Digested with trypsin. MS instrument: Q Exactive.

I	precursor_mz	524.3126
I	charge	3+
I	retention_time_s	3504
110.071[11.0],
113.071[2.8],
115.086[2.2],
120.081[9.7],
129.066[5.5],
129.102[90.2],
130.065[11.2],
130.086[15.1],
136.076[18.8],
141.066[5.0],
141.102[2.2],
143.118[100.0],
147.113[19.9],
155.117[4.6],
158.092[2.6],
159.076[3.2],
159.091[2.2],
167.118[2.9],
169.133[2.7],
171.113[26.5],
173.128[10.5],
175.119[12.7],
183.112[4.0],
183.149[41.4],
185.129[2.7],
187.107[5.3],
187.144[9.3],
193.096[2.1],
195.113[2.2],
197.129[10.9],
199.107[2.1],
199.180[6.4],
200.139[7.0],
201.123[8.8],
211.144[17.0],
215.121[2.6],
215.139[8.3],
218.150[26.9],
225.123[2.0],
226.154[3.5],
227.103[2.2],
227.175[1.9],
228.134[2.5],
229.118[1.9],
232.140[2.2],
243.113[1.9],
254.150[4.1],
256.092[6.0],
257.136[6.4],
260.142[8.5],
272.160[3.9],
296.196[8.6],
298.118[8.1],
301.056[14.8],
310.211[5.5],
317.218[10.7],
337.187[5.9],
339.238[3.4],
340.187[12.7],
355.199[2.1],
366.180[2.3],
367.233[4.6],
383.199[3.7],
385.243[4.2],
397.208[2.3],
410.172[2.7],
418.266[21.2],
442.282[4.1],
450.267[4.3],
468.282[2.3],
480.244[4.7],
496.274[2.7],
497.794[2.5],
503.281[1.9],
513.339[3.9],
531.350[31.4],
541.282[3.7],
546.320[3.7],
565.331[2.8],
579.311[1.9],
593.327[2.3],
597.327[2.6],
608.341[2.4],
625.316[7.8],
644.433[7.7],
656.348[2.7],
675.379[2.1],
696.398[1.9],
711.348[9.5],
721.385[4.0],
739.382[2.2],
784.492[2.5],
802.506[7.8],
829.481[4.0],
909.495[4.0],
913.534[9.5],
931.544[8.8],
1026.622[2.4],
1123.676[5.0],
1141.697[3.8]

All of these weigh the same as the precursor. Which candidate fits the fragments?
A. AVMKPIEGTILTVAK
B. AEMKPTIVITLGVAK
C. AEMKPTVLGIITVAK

Option A, AVMKPIEGTILTVAK.

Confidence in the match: 99%
Fragment ions: 129.10 is y1-H2O | 130.09 is y1-NH3 | 143.12 is a2 | 147.11 is y1 | 171.11 is b2 | 200.14 is y2-H2O | 201.12 is y2-NH3 | 218.15 is y2 | 254.15 is GTI-H2O internal | 272.16 is GTI internal | 317.22 is y3 | 339.24 is KPI internal | 340.19 is PIE internal | 385.24 is GTIL internal | 397.21 is PIEG internal | 418.27 is y4 | 468.28 is KPIE internal | 513.34 is y5-H2O | 531.35 is y5 | 644.43 is y6 | 784.49 is y8-H2O | 802.51 is y8 | 913.53 is y9-H2O | 931.54 is y9 | 1026.62 is y10-H2O | 1123.68 is y11-H2O